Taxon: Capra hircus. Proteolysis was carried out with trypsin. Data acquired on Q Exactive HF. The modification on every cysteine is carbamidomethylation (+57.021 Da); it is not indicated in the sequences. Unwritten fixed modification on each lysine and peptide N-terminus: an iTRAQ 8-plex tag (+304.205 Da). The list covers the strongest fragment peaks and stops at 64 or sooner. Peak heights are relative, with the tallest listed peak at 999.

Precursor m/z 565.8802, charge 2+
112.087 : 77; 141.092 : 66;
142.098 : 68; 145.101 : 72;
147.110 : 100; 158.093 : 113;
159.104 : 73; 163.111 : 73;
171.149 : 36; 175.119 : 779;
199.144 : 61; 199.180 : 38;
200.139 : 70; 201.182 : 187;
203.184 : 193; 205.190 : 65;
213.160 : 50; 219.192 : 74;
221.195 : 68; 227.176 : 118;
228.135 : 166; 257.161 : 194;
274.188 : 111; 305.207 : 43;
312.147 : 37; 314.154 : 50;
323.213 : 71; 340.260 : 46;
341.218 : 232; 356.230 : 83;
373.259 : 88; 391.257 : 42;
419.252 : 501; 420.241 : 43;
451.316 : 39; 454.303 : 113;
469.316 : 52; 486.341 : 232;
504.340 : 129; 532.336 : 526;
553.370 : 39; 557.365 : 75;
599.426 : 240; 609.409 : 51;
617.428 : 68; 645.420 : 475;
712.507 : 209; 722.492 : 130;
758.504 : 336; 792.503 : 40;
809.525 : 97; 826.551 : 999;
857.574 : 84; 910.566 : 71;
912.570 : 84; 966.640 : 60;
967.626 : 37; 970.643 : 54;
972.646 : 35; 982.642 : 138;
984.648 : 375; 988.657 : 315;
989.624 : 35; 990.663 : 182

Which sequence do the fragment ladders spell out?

Charge 2+ and m/z 565.8802 put the neutral mass of the precursor at 1129.746 Da.

From a start of water plus a proton (19.018), the y ions read from the C-terminal end:
y1 175.119: +156.101 = R
y2 274.188: +99.069 = V
y3 373.259: +99.071 = V
y4 486.341: +113.082 = L/I
y5 599.426: +113.085 = L/I
y6 712.507: +113.081 = L/I
Subtract the last y ion from the whole peptide (MH+): 418.25 = N with the terminal +304.21

b ions: N-terminus first, starting mass one proton (1.007):
b1 419.252: +418.245 = N with the terminal +304.21
b2 532.336: +113.084 = L/I
b3 645.420: +113.084 = L/I
b4 758.504: +113.084 = L/I
b5 857.574: +99.070 = V
Last b ion to MH+ minus water: 255.17 = tentatively R + V, order unknown

The matched peptide reads NLILVVR and has a calculated mass of 1129.749 Da. These steps cannot tell L from I.

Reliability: confident
Marked peaks: {"112.087": "imm(R-NH3)", "158.093": "y1-NH3", "171.149": "VV-CO internal", "175.119": "y1", "199.144": "VV internal", "199.180": "LI-CO internal", "213.160": "LV internal", "227.176": "LI internal", "257.161": "y2-NH3", "274.188": "y2", "340.260": "LIL internal", "356.230": "y3-NH3", "373.259": "y3", "391.257": "a1", "419.252": "b1", "469.316": "y4-NH3", "486.341": "y4", "504.340": "a2", "532.336": "b2", "557.365": "p-NH3(2+)", "599.426": "y5", "617.428": "a3", "645.420": "b3", "712.507": "y6", "758.504": "b4", "857.574": "b5"}